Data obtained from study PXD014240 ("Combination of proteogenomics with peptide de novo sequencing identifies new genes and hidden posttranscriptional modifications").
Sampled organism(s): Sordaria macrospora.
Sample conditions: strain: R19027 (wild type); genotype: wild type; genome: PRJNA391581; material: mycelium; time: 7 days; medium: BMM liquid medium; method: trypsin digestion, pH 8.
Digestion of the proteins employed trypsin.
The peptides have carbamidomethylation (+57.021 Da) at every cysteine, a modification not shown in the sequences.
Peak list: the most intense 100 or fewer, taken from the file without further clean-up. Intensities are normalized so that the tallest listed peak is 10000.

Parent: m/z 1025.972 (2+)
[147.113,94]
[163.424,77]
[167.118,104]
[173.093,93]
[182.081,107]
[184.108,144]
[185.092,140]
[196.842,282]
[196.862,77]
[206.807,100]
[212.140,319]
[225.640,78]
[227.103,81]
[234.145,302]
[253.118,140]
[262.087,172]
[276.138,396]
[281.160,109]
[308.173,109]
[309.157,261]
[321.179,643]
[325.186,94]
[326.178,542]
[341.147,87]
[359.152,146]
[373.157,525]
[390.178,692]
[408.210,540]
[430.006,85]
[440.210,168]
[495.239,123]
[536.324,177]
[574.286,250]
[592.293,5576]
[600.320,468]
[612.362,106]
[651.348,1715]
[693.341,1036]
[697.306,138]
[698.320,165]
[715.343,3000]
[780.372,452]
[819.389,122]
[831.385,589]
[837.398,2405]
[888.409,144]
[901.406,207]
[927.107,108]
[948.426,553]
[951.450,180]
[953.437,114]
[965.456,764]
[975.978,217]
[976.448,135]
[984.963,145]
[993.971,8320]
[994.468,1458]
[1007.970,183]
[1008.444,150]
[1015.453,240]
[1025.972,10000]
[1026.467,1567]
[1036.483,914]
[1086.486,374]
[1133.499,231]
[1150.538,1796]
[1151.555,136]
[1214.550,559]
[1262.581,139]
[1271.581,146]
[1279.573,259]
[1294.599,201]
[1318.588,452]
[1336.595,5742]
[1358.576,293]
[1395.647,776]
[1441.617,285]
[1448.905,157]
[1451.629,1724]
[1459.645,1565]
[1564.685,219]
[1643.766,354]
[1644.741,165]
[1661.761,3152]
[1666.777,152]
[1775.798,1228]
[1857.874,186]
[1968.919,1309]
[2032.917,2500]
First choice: KM(+15.99)NPIDGENAQGSTPSSSSK
Certainty: secure
Other possibilities: none found
Modifications: oxidation on M2 | From protein: Ubiquitin carboxyl-terminal hydrolase (SMACR_06800, A0A8S8ZPZ3) | Protein positions: 380-399 | Protein's organism: Sordaria macrospora
Ions assigned: y1 147.113; PS internal 185.092; b2-CH4SO 212.140; y2 234.145; M(+15.99)N internal 262.087; b2 276.138; y3 321.179; NPI internal 325.186; b3-NH3 373.157; b3 390.178; y4 408.210; NPID internal 440.210; y5 495.239; y6-H2O 574.286; y6 592.293; b5 600.320; b6-CH4SO 651.348; y7 693.341; b6-NH3 698.320; b6 715.343; y8 780.372; y9-H2O 819.389; y17^2+ 831.385; y9 837.398; y18^2+ 888.409; b8 901.406; y10-NH3 948.426; b9-CH4SO 951.450; y10 965.456; parent-CH4SO^2+ 993.971; parent-CH4SO^2+ isotope 994.468; b9 1015.453; parent^2+ 1025.972; parent^2+ isotope 1026.467; y11 1036.483; b10 1086.486; y12-NH3 1133.499; y12 1150.538; b11 1214.550; b12 1271.581; y13 1279.573; b13-CH4SO 1294.599; y14-H2O 1318.588; y14 1336.595; b14-CH4SO 1395.647; b14-H2O 1441.617; y15 1451.629; b14 1459.645; y16 1564.685; y17-H2O 1643.766; y17-NH3 1644.741; y17 1661.761; b17-CH4SO 1666.777; y18 1775.798